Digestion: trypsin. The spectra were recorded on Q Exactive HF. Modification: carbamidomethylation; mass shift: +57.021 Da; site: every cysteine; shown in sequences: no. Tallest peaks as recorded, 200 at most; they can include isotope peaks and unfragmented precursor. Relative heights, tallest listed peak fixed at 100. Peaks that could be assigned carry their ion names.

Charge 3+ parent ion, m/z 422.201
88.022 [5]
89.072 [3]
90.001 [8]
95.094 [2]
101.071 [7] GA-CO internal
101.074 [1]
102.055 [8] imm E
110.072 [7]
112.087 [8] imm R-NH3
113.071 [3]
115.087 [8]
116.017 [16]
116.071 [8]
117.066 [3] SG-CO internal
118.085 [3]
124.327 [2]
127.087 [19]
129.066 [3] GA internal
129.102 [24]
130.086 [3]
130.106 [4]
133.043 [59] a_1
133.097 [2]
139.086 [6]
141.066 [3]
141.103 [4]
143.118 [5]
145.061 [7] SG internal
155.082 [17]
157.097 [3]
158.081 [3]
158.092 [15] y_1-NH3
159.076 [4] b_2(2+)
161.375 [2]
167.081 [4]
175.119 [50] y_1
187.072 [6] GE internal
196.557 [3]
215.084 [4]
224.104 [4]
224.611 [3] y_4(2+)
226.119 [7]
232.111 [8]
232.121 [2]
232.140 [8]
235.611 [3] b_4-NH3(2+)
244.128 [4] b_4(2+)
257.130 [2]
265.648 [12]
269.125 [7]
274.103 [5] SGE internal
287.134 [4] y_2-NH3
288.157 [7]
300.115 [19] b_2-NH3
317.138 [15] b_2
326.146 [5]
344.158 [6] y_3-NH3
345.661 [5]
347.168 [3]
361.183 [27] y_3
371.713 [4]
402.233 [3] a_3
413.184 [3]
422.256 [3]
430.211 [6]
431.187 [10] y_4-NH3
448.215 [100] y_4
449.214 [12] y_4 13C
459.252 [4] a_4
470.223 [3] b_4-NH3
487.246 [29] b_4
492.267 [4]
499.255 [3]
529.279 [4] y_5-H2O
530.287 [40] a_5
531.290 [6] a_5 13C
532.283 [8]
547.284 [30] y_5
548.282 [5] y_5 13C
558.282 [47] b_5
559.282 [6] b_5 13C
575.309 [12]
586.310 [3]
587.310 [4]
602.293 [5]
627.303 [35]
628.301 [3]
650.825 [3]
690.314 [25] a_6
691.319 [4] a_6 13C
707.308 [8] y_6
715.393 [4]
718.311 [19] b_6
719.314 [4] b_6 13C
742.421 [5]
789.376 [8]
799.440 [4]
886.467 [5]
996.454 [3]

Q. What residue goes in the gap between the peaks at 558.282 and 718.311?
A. It works out to 160.029, which fits cysteine (C) with carbamidomethylation (residue mass 160.031).

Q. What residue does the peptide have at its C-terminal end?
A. Arginine (R).

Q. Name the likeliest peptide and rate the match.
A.
- CRIGACVSGER - 0.99